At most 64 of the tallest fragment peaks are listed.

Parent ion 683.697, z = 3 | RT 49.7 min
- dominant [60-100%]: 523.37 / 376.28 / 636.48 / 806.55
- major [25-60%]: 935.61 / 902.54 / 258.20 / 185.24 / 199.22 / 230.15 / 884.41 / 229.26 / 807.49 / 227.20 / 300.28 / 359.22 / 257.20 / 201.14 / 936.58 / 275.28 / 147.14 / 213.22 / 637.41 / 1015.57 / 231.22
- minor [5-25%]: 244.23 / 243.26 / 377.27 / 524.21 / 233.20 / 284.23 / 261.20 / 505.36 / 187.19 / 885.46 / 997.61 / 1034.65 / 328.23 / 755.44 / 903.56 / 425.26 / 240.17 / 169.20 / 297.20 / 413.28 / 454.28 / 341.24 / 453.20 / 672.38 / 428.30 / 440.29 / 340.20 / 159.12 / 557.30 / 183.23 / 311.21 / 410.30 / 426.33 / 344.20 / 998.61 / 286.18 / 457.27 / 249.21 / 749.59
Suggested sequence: LGGTVEDTELVEGLIFTQK
P(correct): 99%
Could also be: none close
Formula: C91H149N21O32
Theoretical neutral mass: 2048.0678 Da
Matched intensity: 53%
Protein match: T-complex protein 1 subunit delta (551275, A0A7M7R9Q8)
Measured neutral mass: 2048.069 Da
Order not fixed by the main ion series: L1-V5, T8-E9
Annotation:
| m/z | ion |
|---|---|
| 523.37 | y4 |
| 376.28 | y3 |
| 636.48 | y5 |
| 806.55 | y7 |
| 935.61 | y8 |
| 902.54 | b9 |
| 258.20 | y2-NH3 |
| 807.49 | y7 M+1 |
| 359.22 | y3-NH3 |
| 257.20 | y2-H2O |
| 936.58 | y8 M+1 |
| 275.28 | y2 |
| 147.14 | y1 |
| 637.41 | y5 M+1 |
| 1015.57 | b10 |
| 377.27 | y3 M+1 |
| 524.21 | y4 M+1 |
| 505.36 | y4-H2O |
| 997.61 | b10-H2O |
| 1034.65 | y9 |
| 903.56 | b9 M+1 |
| 672.38 | b7 |
| 428.30 | b5 |
| 557.30 | b6 |
| 311.21 | b4-H2O |
| 410.30 | b5-H2O |
| 998.61 | b10-H2O M+1 |
| 749.59 | y6 |

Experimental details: The sample comes from Apis mellifera. The sample: material: hemocytes; extract: cell-surface tryptic shaving peptides. Cleavage enzyme: trypsin. Precursors were fragmented using HCD; instrument: Orbitrap Exploris 240. Low-resolution MS/MS; allow 0.5 m/z on fragment masses.